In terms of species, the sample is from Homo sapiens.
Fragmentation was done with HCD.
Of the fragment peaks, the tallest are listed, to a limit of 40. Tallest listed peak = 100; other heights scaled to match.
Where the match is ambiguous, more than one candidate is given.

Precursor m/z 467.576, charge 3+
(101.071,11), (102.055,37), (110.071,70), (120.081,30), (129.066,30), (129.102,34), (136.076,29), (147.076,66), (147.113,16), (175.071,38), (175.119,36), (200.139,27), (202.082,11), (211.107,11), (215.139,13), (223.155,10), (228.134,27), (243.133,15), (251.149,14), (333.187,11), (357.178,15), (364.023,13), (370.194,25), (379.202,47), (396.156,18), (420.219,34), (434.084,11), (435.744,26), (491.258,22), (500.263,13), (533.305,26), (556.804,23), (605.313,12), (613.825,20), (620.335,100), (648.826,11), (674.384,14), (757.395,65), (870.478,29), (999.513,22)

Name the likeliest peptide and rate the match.
SSNLELHSLSTGR (99%)

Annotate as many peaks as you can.
102.055 imm. E
110.071 imm. H
147.076 a(2)
175.071 b(2)
175.119 y(1)
200.139 internal-NL-CO
202.082 internal-SN
215.139 internal-LE-CO
223.155 internal-LH-CO
228.134 internal-NL
243.133 internal-LE
251.149 internal-LH
333.187 y(3)
357.178 internal-NLE
370.194 y(7)-H2O++
379.202 y(7)++
420.219 y(4)
435.744 y(8)++
491.258 b(9)++
500.263 y(9)++
533.305 y(5)
556.804 y(10)++
605.313 y(11)-NH3++
613.825 y(11)++
620.335 y(6)
648.826 y(12)-NH3++
757.395 y(7)
870.478 y(8)
999.513 y(9)

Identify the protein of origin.
Proteasome subunit beta type-7 (PSMB7, Q99436), residues 103 to 115.

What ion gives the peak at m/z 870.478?
It is y(8) at m/z 870.478: the last 8 residues (LHSLSTGR), charge 1+.